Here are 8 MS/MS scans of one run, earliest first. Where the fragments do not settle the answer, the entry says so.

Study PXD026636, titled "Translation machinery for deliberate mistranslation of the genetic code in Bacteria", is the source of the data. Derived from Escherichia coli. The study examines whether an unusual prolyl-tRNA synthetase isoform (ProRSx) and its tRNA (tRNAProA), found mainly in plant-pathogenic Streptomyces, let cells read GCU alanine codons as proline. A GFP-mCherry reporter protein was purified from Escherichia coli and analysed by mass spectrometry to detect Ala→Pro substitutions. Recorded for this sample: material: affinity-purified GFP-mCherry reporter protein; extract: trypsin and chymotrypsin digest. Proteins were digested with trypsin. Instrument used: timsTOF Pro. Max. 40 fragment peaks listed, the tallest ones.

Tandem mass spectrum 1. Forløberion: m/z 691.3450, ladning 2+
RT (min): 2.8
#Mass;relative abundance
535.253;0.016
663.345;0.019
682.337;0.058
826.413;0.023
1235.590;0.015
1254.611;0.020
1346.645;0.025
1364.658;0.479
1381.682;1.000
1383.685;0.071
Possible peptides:
  QGQELYKEMQK [fairly confident, 90%]
Molecular formula: C59H96N16O20S
Precursor error: +3.4 ppm
Intensity explained: 66%
Protein match: L-arabinose-binding periplasmic protein (araF, P02924)
Protein's organism: Escherichia coli
Assigned peaks: 535.253: y4, 663.345: y5, 826.413: y6, 1235.590: b10, 682.337: p-18^2, 1381.682: p

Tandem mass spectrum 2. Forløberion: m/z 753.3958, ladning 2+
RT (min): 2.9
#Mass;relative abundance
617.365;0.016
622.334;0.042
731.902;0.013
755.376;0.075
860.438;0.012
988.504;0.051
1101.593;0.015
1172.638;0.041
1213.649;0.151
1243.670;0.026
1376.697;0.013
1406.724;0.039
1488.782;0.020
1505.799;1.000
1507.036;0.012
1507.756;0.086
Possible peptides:
  VYAAIEAGDKAAAQK [fairly confident, 90%]
Molecular formula: C66H108N18O22
Precursor error: -7.6 ppm
Intensity explained: 75%
Protein match: Small ribosomal subunit protein bS20 (rpsT, P0A7U9)
Protein's organism: Escherichia coli
Assigned peaks: 988.504: y10, 1101.593: y11, 1172.638: y12, 1243.670: y13, 622.334: y13^2, 1406.724: y14, 1505.799: p

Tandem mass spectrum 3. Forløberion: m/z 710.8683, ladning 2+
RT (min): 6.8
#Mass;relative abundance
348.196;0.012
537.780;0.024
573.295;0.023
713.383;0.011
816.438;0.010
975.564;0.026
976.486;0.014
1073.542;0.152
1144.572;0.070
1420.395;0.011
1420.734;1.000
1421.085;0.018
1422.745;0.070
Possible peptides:
  IYAPC[+57.0215]KAEELAR [fairly confident, 90%]
Molecular formula: C62H101N17O19S
Precursor error: +2.8 ppm
Intensity explained: 87%
Protein match: 23S rRNA (guanine(745)-N(1))-methyltransferase (rlmA, P36999)
Protein's organism: Escherichia coli
Assigned peaks: 976.486: y8, 1073.542: y9, 1144.572: y10, 348.196: b3, 1420.734: p

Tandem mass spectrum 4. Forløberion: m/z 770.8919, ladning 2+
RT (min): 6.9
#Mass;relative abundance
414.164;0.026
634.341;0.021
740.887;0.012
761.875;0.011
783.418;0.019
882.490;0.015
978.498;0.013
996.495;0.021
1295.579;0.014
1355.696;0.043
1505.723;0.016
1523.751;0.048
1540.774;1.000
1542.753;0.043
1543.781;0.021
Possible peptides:
  DASGTINVDIDHKR [tentative, 60%]
Assigned peaks: 783.418: y6, 882.490: y7, 634.341: y11^2, 978.498: y8-18, 414.164: b5-18, 761.875: p-18^2, 1540.774: p

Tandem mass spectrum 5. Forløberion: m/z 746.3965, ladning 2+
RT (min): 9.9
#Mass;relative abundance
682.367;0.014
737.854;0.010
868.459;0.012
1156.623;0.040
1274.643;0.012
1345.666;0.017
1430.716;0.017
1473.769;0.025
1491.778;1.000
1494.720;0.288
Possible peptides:
  [-17.0265]-QLGKDVADVHDIAK [tentative, 60%]
Assigned peaks: 868.459: y8, 1274.643: b12, 1345.666: b13, 682.367: y13-17^2, 1491.778: p

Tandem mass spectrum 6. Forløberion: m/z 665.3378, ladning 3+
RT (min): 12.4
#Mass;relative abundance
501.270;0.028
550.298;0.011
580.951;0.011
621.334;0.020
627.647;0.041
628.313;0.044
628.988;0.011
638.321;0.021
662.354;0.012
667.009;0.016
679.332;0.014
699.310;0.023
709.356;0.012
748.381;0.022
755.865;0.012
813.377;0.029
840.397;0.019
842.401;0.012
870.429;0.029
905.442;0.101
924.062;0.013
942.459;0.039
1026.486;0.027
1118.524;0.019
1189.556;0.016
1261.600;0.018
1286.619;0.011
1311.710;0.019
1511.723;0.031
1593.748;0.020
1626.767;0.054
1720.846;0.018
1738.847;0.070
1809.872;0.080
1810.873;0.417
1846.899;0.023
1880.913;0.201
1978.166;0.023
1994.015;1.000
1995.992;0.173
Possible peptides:
  LAALDLHAYWMAHPQEK [confident, 99%]
Molecular formula: C92H136N24O24S
Precursor error: +1.8 ppm
Intensity explained: 23%
Protein match: Uncharacterized protein YecA (yecA, P0AD05)
Protein's organism: Escherichia coli
Assigned peaks: 501.270: y4, 638.321: y5, 709.356: y6, 840.397: y7, 1026.486: y8, 1189.556: y9, 755.865: y12^2, 813.377: y13^2, 1738.847: y14, 1809.872: y15, 905.442: y15^2, 1880.913: y16, 1720.846: y14-18

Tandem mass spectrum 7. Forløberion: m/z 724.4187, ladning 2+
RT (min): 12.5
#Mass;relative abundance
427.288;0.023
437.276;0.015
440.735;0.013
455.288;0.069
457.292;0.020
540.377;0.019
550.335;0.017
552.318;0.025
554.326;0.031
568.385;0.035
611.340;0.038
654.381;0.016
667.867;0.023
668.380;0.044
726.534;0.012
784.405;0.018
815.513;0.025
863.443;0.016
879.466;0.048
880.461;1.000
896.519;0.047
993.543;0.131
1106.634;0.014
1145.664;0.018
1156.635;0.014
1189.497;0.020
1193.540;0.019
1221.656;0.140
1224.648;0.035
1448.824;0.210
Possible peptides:
  ILDIIPETLHQR [confident, 99%]
Molecular formula: C65H110N18O19
Precursor error: +2.3 ppm
Intensity explained: 69%
Protein match: Fructose-1,6-bisphosphatase class 1 (fbp, Q8XCF0)
Protein's organism: Escherichia coli
Assigned peaks: 654.381: y5, 880.461: y7, 440.735: y7^2, 993.543: y8, 1106.634: y9, 1221.656: y10, 611.340: y10^2, 667.867: y11^2, 455.288: b4, 1145.664: b10, 863.443: y7-17, 437.276: b4-18

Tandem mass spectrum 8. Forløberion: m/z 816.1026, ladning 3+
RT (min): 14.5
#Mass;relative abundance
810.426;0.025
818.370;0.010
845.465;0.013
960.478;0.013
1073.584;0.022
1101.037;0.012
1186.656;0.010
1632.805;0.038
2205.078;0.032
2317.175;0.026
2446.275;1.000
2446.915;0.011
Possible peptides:
  KLTTDASEWEVLLDGEKVGEVK [tentative, 60%]
Assigned peaks: 845.465: y8, 960.478: y9, 1073.584: y10, 1186.656: y11, 2205.078: y20, 1101.037: b20^2, 810.426: p-17^3